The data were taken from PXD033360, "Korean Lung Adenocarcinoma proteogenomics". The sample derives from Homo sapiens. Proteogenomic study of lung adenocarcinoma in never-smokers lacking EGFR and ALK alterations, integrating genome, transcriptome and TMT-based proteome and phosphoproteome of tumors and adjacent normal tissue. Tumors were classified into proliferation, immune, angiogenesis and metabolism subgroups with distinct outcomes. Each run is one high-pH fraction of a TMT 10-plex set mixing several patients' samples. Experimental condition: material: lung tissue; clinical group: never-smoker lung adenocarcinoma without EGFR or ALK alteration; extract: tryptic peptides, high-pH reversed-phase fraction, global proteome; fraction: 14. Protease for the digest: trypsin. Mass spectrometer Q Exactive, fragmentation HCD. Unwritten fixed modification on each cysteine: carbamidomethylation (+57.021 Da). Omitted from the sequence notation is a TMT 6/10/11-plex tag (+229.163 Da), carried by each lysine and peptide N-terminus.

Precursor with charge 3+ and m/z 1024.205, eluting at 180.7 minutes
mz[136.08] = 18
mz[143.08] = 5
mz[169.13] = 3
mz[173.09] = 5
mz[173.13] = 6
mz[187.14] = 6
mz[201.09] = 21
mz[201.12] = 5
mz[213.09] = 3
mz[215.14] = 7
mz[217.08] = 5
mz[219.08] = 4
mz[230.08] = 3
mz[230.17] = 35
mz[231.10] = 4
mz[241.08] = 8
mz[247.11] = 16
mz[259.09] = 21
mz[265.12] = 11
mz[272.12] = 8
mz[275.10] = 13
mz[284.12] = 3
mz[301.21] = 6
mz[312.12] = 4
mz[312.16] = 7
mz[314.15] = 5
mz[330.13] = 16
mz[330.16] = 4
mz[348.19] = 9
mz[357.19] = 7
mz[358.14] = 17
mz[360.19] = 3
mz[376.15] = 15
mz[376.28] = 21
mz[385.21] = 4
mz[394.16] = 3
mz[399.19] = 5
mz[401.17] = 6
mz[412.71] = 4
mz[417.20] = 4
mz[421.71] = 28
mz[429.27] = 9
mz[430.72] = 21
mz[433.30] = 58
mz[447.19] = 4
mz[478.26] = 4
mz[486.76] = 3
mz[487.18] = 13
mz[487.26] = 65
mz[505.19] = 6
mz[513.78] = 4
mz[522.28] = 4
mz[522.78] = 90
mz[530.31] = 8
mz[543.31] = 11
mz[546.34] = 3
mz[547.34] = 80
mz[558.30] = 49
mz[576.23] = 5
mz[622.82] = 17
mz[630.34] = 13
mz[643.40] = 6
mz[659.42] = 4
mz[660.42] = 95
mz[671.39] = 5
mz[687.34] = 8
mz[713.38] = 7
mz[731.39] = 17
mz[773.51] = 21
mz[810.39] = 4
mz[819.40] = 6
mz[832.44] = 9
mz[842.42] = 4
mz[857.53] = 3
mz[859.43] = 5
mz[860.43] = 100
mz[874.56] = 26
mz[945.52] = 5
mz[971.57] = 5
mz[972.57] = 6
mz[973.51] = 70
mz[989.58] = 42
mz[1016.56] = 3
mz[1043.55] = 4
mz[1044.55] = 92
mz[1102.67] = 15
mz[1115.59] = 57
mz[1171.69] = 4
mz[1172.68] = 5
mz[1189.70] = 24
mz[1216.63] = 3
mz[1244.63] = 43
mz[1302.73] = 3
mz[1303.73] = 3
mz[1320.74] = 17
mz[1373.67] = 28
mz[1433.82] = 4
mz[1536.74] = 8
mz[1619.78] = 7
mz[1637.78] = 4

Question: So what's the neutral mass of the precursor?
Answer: 3069.593 Da, the result of (m/z minus 1.00728) times 3.

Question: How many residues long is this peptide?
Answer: 24 residues in total.

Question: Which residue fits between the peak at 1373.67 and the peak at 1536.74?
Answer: The two peaks differ by 163.07; this matches tyrosine (Y), residue mass 163.06.

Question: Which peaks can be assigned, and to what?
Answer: 860.43 = b6 | 660.42 = y4 | 1044.55 = b8 | 547.34 = y3 | 973.51 = b7 | 433.30 = y2 | 1115.59 = b9 | 1244.63 = b10 | 989.58 = y7 | 230.17 = whole tag | 1373.67 = b11 | 874.56 = y6 | 1189.70 = y9 | 201.09 = int(AE) | 773.51 = y5 | 376.28 = y1 | 259.09 = int(EE) | 136.08 = imm Y | 1320.74 = y10 | 731.39 = b5 | 330.13 = int(AEE) | 247.11 = int(YT-H2O) | 1102.67 = y8 | 376.15 = int(EYT-H2O) | 630.34 = b4 | 543.31 = b3 | 265.12 = int(YT) | 429.27 = b2 | 832.44 = a6 | 1536.74 = b12 | 272.12 = int(AAE) | 530.31 = y3-NH3 | 241.08 = int(EE-H2O) | 1619.78 = b13-H2O | 215.14 = int(TL) | 312.16 = int(IDT-H2O) | 713.38 = b5-H2O | 187.14 = int(TL-CO) | 643.40 = y4-NH3 | 173.13 = int(SI-CO) | 301.21 = b1 | 401.17 = int(AAEE) | 1172.68 = y9-NH3 | 945.52 = a7 | 971.57 = y7-H2O | 143.08 = int(AA) | 201.12 = int(SI) | 173.09 = int(AE-CO) | 217.08 = int(DT) | 1637.78 = b13 | 385.21 = int(ELAA) | 1171.69 = y9-H2O | 330.16 = int(IDT) | 312.12 = int(AEE-H2O) | 417.20 = int(SIDT) | 1433.82 = y11 | 231.10 = int(TE) | 219.08 = int(MS) | 842.42 = b6-H2O | 447.19 = int(MSID) | 1303.73 = y10-H2O isotope | 394.16 = int(EYT) | 857.53 = y6-NH3 | 1016.56 = a8 | 1302.73 = y10-H2O | 213.09 = int(TE-H2O) | 1216.63 = a10

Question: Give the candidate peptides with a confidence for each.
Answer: AQNSTELAAEEYTLMSIDTIINGK (0.99)

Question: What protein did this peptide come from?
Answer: Glutamate--cysteine ligase catalytic subunit (GCLC, P48506), residues 504 to 527.